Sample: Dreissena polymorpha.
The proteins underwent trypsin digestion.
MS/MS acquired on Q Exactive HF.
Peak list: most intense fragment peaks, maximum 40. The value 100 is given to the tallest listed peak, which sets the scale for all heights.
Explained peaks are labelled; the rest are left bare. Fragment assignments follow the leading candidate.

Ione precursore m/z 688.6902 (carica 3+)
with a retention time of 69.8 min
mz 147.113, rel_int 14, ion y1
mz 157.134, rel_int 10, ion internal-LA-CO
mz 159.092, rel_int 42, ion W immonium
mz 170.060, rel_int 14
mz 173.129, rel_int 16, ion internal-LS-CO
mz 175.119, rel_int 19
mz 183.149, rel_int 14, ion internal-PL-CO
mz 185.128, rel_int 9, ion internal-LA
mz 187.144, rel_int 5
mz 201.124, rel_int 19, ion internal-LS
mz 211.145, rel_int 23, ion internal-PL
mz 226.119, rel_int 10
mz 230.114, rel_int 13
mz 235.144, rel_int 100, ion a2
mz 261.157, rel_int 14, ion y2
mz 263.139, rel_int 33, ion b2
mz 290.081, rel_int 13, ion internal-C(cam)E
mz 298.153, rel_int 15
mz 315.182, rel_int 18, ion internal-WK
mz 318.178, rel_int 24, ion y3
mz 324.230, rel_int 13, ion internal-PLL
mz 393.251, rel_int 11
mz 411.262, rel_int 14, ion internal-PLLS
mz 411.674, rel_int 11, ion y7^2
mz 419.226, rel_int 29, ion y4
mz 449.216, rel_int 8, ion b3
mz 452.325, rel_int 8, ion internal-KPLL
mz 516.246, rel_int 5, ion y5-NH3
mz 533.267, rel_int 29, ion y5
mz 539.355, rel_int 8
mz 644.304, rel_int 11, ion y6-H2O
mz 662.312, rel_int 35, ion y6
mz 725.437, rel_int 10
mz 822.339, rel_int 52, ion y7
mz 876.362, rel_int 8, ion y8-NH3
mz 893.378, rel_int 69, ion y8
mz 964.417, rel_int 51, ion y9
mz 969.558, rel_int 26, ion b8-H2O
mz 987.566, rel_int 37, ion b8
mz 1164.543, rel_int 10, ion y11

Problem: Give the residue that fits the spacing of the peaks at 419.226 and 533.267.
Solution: The distance between the peaks is 114.041, which fits the residue mass of asparagine (N), 114.043.

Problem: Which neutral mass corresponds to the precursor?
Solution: 2063.049 Da, which is the difference m/z − 1.00728 multiplied by 3.

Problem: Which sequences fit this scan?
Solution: YVWKPLLSLAAC(cam)ENTGNK (0.99)

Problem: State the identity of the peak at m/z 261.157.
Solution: m/z 261.157: y2, the last 2 residues (NK), charge 1+.

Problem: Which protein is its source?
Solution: Peptidase S1 domain-containing protein (DPMN_035488, A0A9D4M8W1), residues 181 to 198.

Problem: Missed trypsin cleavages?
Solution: Zero.

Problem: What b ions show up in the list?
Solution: b2, b3 and b8.